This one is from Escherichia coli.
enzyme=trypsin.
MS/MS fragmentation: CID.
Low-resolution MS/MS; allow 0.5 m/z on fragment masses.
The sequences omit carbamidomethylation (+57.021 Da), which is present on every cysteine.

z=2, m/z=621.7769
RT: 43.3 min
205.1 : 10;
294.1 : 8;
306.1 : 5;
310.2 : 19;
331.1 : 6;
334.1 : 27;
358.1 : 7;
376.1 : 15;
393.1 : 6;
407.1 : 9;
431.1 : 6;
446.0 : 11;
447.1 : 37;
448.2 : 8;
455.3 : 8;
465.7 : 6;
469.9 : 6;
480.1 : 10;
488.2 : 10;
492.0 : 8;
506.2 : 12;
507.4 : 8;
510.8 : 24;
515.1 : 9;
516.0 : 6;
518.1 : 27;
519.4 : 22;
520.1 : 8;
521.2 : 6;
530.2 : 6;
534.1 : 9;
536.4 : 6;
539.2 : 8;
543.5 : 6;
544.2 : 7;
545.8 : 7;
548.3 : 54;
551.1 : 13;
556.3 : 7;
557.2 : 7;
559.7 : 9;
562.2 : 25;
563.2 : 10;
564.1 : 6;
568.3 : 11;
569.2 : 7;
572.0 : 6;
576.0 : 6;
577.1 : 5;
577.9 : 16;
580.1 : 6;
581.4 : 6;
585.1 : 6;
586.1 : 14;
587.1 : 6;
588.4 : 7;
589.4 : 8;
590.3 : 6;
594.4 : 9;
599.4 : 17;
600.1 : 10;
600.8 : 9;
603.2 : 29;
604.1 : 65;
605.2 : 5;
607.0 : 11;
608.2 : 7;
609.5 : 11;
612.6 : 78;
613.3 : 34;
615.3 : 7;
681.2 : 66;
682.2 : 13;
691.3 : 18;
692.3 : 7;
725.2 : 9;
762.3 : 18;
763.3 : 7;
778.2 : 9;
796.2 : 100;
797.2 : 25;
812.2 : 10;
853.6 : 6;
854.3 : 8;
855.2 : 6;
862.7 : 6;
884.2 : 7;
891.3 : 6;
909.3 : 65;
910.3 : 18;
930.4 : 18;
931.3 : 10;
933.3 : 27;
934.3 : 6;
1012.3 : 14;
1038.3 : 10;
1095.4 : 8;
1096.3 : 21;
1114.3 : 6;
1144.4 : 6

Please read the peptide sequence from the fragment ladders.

The 2+ precursor at m/z 621.7769 corresponds to a neutral mass of 1241.539 Da.

Reading the y ions from the C-terminus, with water plus a proton (19.018) as the start:
y2 310.2: +291.2 = a gap that may be C(+57.02) + M, or K/Q + Y (this step gives no order)
y4 518.1: +207.9 = a gap that may be A + H (this step gives no order)
y5 681.2: +163.1 = Y
y6 796.2: +115.0 = D
y7 909.3: +113.1 = L/I
y8 1038.3: +129.0 = E
y9 1095.4: +57.1 = G
Gap from the last y ion to MH+: 147.1 = F

b ions in order from the N-terminus, measured from a proton (1.007):
b2 205.1: +204.1 = a gap that may be F + G, or G + M(+15.99) (this step gives no order)
b3 334.1: +129.0 = E
b5 562.2: +228.1 = a gap that may be D + L/I, or E + V, or M + P, or N + N (this step gives no order)
b6 725.2: +163.0 = Y
b8 933.3: +208.1 = a gap that may be A + H (this step gives no order)
b9 1096.3: +163.0 = a gap consistent with Y
From the last b ion to the whole peptide (MH+, less water): 128.2 = K/Q

These steps get as far as FGELDY<gap 208.1><gap 163.0>(K/Q), leaving the gaps open. Mass does not tell L from I, so L stands for either.

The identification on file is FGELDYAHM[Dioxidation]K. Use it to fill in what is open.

208.1: AH, 208.096 by calculation
163.0: M[Dioxidation], 163.030 by calculation
Total: 1241.539 Da calculated, 1241.539 Da from the precursor.

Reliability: probable
Peak labels: 205.1 (b2); 306.1 (a3); 310.2 (y2); 334.1 (b3); 447.1 (y3 or b4); 518.1 (y4); 534.1 (a5); 544.2 (b5-H2O); 548.3 (y9++); 562.2 (b5); 563.2 (b5 isotope); 612.6 (precursor-H2O++); 681.2 (y5); 682.2 (y5 isotope); 725.2 (b6); 778.2 (y6-H2O or b7-H2O); 796.2 (y6); 797.2 (y6 isotope); 891.3 (y7-H2O); 909.3 (y7); 910.3 (y7 isotope); 933.3 (b8); 934.3 (b8 isotope); 1038.3 (y8); 1095.4 (y9); 1096.3 (b9)